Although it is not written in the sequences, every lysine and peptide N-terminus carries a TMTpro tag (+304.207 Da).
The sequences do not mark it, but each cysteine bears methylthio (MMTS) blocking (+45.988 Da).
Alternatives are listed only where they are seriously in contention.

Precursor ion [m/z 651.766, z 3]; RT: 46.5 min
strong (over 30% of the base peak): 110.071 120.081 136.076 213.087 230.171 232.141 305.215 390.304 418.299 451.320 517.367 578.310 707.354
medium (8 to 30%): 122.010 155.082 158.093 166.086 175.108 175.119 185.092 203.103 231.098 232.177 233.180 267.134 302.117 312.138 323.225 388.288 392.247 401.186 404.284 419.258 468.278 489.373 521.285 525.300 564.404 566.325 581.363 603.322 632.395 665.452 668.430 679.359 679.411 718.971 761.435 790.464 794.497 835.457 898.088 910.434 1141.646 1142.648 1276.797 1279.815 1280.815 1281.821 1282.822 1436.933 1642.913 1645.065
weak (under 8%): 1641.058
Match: LVPLKETIK (very strong, 99%)
Calculated mass: 1952.2856 Da; Matched intensity: 28%; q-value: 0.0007; Taxon: Homo sapiens; Precursor neutral mass: 1952.276 Da
Identified fragments:
ion	m/z
y1	451.320
y2	564.404
y3	665.452
y4	794.497
y7	1436.933
y7^2	718.971
b1	418.299
b2	517.367
a1	390.304
a2	489.373
whole tag	305.215

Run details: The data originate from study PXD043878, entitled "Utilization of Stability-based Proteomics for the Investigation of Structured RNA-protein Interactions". The material is from Homo sapiens. The sample: strain: LNCaP; material: nuclear lysate. Enzymatic digestion was performed using trypsin. Fragmentation: HCD; instrument: Orbitrap Exploris 480.